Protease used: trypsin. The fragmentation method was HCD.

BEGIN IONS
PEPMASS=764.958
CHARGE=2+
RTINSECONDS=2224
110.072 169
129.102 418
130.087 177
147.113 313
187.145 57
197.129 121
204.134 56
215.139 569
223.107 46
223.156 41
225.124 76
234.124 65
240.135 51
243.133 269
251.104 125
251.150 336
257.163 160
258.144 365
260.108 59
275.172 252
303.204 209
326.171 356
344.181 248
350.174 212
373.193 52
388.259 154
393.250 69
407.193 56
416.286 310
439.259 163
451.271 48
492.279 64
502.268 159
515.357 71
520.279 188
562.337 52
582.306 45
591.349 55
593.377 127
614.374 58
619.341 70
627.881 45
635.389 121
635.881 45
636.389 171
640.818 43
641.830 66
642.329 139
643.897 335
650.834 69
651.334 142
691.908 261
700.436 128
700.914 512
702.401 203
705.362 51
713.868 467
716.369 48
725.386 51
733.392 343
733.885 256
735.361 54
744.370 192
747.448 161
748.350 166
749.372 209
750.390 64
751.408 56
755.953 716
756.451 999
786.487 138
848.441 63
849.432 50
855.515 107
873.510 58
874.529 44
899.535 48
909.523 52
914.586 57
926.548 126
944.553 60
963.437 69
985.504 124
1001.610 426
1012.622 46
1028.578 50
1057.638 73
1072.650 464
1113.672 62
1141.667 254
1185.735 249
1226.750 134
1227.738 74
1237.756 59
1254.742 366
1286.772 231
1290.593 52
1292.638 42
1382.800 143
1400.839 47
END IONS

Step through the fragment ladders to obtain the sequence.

Charge 2+ and m/z 764.958 put the neutral mass of the precursor at 1527.901 Da.

y series, read from the C-terminus, beginning at water plus a proton (19.018):
y1 147.113: +128.095 = K
y2 275.172: +128.059 = Q
y3 388.259: +113.087 = L/I
y 786.487: +398.228 = a stretch of undetermined residues
y 914.586: +128.099 = K
y 1001.610: +87.024 = S
y 1072.650: +71.040 = A
y 1185.735: +113.085 = L/I
y 1286.772: +101.037 = T
From the final y ion to the whole peptide (MH+): 242.14 = a gap that may be E + L/I, or K + N (this step gives no order)

b series, N-terminal end first, starting from the mass of a proton (1.007):
b2 243.133: +242.126 = a gap that may be E + L/I, or K + N (this step gives no order)
b3 344.181: +101.048 = T
b 899.535: +555.354 = a stretch of undetermined residues
b 1028.578: +129.043 = E
b 1141.667: +113.089 = L/I
b 1254.742: +113.075 = L/I
b 1382.800: +128.058 = Q
What remains between the final b ion and the whole peptide (MH+, less water)? 128.10 = K

Between the cleavages of b 899.535 and y 786.487, by the precursor mass: 156.11 = R

These steps get as far as <gap 242.126>TLASKRELLQK, leaving the gaps open. L is written for L/I.

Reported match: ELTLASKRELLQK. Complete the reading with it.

The gap of 242.126 is EL, calculated 242.127.
Peptide mass: 1527.898 Da (calculated).

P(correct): 99%
Peak assignments:
756.45: p-NH3^2
755.95: p-H2O^2
215.14: a2
1072.65: y9
1001.61: y8
129.10: y1-H2O
1254.74: b11
258.14: y2-NH3
326.17: b3-H2O
643.90: y11^2
147.11: y1
243.13: b2
691.91: b12^2
1141.67: b10
275.17: y2
1185.74: y10
344.18: b3
1286.77: y11
130.09: y1-NH3
439.26: b4-H2O
257.16: y2-H2O
388.26: y3
1382.80: b12
786.49: y6
1226.75: a11
700.44: y12^2
593.38: y10^2
635.39: y11-NH3^2
225.12: b2-H2O
1113.67: a10
914.59: y7
562.34: b10-H2O^2
1028.58: b9
899.54: b8
627.88: b11^2